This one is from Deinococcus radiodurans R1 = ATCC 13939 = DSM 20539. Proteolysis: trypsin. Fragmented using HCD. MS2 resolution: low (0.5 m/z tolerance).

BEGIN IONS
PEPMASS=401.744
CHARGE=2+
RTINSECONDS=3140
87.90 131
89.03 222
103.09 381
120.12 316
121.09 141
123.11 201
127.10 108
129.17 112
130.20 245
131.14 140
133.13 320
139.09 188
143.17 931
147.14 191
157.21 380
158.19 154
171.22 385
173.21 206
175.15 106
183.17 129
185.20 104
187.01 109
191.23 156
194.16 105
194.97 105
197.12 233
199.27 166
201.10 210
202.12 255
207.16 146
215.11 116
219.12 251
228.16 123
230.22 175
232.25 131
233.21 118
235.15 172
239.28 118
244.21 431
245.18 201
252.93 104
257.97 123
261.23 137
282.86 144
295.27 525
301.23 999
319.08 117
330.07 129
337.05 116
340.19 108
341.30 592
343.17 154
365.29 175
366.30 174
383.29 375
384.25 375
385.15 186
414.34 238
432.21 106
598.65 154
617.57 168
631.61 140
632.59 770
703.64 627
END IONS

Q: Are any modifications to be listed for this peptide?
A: Modifications to report: none.

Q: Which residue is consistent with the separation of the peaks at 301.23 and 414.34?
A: The residue matching the gap of 113.11 is leucine or isoleucine (L/I), residue mass 113.08.

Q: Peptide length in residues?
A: Its length is 8 residues.

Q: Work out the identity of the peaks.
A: [(147.14, "y1"), (244.21, "y2"), (301.23, "y3"), (414.34, "y4"), (632.59, "y6"), (703.64, "y7"), (171.22, "b2"), (129.17, "y1-18"), (130.20, "y1-17"), (143.17, "a2"), (120.12, "imm(F)")]

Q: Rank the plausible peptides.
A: VAFALGPK
Confidence: confident
Alternative assignments: none in contention

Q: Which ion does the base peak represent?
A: The annotation at m/z 301.23 is y3, which stands for the last 3 residues (GPK), charge 1+.

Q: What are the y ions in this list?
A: y1, y2, y3, y4, y6 and y7.

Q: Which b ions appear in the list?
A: b2.

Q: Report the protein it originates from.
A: Single-stranded-DNA-specific exonuclease RecJ (DR_1126, Q9RVA3), residues 558 to 565.